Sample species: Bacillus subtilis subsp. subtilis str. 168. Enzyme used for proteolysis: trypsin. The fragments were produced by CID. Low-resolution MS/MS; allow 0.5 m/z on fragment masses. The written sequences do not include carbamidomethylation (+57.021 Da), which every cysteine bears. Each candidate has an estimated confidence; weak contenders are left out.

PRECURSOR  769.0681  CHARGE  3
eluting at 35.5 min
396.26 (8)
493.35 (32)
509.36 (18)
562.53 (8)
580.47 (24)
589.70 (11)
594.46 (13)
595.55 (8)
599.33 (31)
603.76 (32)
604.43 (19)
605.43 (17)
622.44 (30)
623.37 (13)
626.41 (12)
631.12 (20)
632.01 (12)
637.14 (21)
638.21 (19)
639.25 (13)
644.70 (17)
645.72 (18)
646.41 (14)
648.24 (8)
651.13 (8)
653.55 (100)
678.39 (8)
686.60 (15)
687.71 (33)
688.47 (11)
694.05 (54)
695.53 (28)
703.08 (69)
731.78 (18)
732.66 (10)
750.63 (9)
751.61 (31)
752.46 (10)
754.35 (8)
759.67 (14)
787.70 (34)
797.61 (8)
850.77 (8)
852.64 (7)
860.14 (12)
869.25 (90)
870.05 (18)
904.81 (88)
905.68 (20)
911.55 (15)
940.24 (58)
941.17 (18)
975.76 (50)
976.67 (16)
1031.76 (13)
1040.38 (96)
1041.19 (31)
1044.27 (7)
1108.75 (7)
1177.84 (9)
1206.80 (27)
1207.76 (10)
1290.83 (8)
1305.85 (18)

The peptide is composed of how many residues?
It has 21 residues.

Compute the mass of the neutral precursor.
Neutral mass: 2304.182 Da; formula: (m/z − 1.00728) × 3.

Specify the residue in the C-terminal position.
That is arginine (R).

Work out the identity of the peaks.
m/z 562.53: y10++
m/z 603.76: y16+++
m/z 626.41: b12-H2O++
m/z 631.12: y11++
m/z 678.39: y12-H2O++ or b19+++
m/z 687.71: y12++
m/z 694.05: y19+++
m/z 751.61: y13++
m/z 754.35: y7-NH3+
m/z 787.70: y14++
m/z 869.25: y15++
m/z 904.81: y16++
m/z 940.24: y17++
m/z 975.76: y18++
m/z 1040.38: y19++

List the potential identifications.
1. LLEAAAYAELHSQHPIAESVR (secure, 99%)

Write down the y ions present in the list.
y10, y11, y12, y13, y14, y15, y16, y17, y18 and y19.

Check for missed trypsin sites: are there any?
None.

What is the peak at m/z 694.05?
The annotation at m/z 694.05 is y19+++, which stands for the last 19 residues (EAAAYAELHSQHPIAESVR), charge 3+.